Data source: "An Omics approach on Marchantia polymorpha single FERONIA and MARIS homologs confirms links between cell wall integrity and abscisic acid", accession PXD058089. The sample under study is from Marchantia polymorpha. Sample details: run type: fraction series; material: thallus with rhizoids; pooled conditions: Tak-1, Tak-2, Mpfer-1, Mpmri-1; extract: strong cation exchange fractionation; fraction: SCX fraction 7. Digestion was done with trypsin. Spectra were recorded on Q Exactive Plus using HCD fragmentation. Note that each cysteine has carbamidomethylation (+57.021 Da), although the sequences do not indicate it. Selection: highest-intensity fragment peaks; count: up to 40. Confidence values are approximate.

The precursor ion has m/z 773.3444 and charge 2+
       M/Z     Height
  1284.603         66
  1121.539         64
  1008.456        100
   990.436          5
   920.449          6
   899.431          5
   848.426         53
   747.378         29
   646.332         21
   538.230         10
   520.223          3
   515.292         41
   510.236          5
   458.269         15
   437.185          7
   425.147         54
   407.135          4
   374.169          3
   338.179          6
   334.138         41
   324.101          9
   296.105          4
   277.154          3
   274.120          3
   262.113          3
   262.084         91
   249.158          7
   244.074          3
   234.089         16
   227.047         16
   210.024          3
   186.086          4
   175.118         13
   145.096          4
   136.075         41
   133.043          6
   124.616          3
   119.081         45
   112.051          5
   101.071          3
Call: TCYLCTTMGPSVR
Conf.: very high, 99%
PTMs: only the fixed ones
Molecular formula: C63H104N18O21S3
Monoisotopic mass: 1544.6786 Da
Mass error: -2.8 ppm
Share of listed intensity explained: 82%
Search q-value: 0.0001
Precursor neutral mass: 1544.674 Da
Marked peaks:
y1: 175.118
y4: 458.269
y5: 515.292
y6: 646.332
y7: 747.378
y8: 848.426
y9: 1008.456
y10: 1121.539
y11: 1284.603
b2: 262.084
b3: 425.147
b4: 538.230
y9-H2O: 990.436
b2-H2O: 244.074
b3-H2O: 407.135
b4-H2O: 520.223
a2: 234.089
a4: 510.236
internal-YL-CO: 249.158
internal-LC: 274.120
internal-YL: 277.154
internal-CY-CO: 296.105
internal-CY: 324.101
internal-CYL: 437.185
immonium C(cam): 133.043
immonium Y: 136.075